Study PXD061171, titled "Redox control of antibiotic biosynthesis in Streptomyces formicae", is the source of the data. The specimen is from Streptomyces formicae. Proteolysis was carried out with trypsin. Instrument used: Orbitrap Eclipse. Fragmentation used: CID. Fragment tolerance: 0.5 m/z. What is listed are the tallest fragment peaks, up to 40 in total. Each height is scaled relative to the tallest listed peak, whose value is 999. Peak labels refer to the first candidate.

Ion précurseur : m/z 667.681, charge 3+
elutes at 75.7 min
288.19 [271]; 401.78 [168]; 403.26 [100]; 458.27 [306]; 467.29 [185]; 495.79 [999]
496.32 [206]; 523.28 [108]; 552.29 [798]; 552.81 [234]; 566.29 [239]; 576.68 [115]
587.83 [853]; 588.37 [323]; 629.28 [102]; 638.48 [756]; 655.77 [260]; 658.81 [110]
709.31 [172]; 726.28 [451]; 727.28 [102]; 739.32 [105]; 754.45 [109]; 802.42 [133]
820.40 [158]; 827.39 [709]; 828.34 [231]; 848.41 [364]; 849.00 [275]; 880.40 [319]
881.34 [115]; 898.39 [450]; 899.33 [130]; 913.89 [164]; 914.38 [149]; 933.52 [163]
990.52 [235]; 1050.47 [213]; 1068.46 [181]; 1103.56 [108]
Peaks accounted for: 288.19 is y2 | 403.26 is y3 | 566.29 is y4 | 726.28 is y5 | 827.39 is y6 | 898.39 is y7 | 1068.46 is y9 | 820.40 is b5 | 933.52 is b6 | 467.29 is b6++ | 990.52 is b7 | 495.79 is b7++ | 1103.56 is b8 | 552.29 is b8++ | 587.83 is b9++ | 638.48 is b10++ | 913.89 is b14++ | 1050.47 is y9-H2O | 802.42 is b5-H2O | 848.41 is b13-H2O++ | 709.31 is y5-NH3 or b11-H2O++ | 727.28 is y5 isotope | 828.34 is y6 isotope | 899.33 is y7 isotope
Peptide call: [TMTpro]-TPDTTLGLATC[Carbamidomethyl]YDLR, very high, 99%
Modifications: a TMTpro tag on the N-terminus and carbamidomethylation on C11
Formula: C80[13C]7H142N20[15N]2O29S
Matched intensity: 73%
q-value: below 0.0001
Source protein: N-formylglutamate deformylase (KY5_4140, A0A291QC61)
Position in protein: 139-153
Organism: Streptomyces formicae
Precursor neutral mass: 2000.021 Da
Residues the ladder does not order: T1-T5